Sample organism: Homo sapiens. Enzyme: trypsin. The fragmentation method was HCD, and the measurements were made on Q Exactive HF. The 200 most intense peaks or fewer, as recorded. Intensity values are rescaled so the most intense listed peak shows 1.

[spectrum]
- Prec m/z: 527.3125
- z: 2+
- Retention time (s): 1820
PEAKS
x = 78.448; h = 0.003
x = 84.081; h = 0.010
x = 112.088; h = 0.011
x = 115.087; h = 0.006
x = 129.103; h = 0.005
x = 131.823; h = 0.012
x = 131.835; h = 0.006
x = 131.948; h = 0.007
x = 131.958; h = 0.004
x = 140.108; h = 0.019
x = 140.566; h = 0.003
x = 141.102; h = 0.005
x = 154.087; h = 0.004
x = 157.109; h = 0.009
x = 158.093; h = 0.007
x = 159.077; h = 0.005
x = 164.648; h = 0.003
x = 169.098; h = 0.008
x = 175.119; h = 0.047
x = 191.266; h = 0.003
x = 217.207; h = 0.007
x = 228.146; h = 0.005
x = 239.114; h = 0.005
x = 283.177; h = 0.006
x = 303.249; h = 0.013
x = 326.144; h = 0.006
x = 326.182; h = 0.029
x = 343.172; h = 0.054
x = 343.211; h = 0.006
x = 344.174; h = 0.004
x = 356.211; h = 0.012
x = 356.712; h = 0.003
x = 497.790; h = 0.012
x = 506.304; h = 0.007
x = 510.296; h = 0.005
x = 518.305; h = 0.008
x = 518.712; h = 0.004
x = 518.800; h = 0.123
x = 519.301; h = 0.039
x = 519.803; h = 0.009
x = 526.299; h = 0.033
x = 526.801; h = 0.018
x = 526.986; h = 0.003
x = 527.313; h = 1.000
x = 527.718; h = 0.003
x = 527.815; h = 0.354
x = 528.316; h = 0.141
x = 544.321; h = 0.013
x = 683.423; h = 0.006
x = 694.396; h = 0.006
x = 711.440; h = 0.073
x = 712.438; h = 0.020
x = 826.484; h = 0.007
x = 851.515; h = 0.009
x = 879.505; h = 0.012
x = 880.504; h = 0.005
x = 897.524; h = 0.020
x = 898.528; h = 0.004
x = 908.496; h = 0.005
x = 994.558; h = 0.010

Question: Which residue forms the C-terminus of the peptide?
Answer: Arginine [R].

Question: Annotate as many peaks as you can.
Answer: 175.119 = y1 +R; 343.211 = y3 +PA; 826.484 = y6 +DK[Propionyl]K[Propionyl]; 897.524 = y7 +A; 228.146 = b2 +RA; 343.172 = b3 +D; 356.211 = b5^2 +K[Propionyl]K[Propionyl]; 879.505 = b7 +PA; 157.109 = y1-H2O; 158.093 = y1-NH3; 326.182 = y3-NH3; 510.296 = y4-NH3; 326.144 = b3-NH3; 694.396 = b5-NH3; 851.515 = a7; 518.305 = p-H2O^2; 518.800 = p-NH3^2; 527.313 = p^2; 141.102 = int(PA-CO); 169.098 = int(PA); 112.088 = imm. R-NH3; 344.174 = b3 M+1; 356.712 = b5^2 M+1; 519.301 = p-NH3^2 M+1; 519.803 = p-NH3^2 M+2; 527.815 = p^2 M+1; 528.316 = p^2 M+2; 880.504 = b7 M+1; 898.528 = y7 M+1

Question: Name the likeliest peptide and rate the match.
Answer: RADK[Propionyl]K[Propionyl]PAR
How sure: 90%
Could also be: -

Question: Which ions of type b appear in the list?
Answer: b2, b3, b5 and b7.

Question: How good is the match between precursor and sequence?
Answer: The mass error is +1.3 ppm, as the calculated m/z is 527.3118.

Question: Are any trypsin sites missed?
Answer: Cleavage did not occur after R1; the total is 1.